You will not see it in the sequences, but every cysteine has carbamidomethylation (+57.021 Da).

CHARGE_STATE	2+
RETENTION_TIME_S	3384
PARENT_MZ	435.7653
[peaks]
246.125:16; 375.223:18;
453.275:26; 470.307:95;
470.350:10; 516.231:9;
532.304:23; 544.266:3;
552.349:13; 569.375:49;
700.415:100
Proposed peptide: GLMVPVVR (0.90)
Modifications: none; Elemental formula: C39H71N11O9S; Precursor mass error: +0.4 ppm; Intensity explained: 78%; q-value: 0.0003
Fragment ions:
470.307 → y4
569.375 → y5
700.415 → y6
453.275 → y4-NH3
552.349 → y5-NH3

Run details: The sample derives from Flavobacterium johnsoniae. The proteins underwent trypsin digestion. Mass spectrometer: timsTOF Pro.